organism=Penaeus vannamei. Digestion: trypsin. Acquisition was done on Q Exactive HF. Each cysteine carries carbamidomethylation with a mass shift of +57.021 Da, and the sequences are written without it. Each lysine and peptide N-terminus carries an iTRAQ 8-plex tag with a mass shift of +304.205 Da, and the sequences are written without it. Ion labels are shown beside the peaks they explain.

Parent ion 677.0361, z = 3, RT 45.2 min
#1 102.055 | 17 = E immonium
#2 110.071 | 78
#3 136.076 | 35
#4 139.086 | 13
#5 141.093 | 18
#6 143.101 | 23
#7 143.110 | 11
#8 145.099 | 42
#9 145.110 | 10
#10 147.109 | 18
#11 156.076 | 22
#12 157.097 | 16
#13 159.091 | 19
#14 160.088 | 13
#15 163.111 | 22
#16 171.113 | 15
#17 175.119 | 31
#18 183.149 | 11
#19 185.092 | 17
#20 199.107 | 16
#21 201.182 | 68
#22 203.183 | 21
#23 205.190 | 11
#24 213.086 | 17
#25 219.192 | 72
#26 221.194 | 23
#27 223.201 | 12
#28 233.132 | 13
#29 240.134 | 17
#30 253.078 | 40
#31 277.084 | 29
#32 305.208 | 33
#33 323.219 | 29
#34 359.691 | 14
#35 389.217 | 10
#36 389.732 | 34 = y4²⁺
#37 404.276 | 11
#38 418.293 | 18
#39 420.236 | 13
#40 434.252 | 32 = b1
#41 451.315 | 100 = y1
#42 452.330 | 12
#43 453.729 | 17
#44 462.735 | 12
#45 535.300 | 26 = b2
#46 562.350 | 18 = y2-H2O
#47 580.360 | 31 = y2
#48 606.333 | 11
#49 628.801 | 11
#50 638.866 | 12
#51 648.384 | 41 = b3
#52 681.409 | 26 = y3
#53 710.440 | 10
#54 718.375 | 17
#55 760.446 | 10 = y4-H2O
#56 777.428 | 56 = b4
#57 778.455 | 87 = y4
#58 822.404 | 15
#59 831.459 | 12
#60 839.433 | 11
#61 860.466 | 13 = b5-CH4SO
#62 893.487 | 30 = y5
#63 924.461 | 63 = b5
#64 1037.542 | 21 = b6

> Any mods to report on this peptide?
Yes. The peptide carries the following: oxidation on M5.

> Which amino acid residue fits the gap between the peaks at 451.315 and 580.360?
Delta = 129.045; match: glutamate (E) (residue mass 129.043).

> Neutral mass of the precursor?
Take the m/z, subtract 1.00728, multiply what remains by 3, and you get 2028.086 Da.

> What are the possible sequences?
  ETLEM(ox)LVDPTEK, probability 99%

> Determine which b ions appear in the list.
b1, b2, b3, b4, b5 and b6.

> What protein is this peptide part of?
Very long-chain specific acyl-CoA dehydrogenase, mitochondrial (C7M84_018746, A0A3R7LUJ6), residues 366 to 377; it is shared, with other genes numbering 1.

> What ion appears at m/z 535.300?
m/z: 535.300 | Ion: b2 | Description: the first 2 residues (ET), charge 1+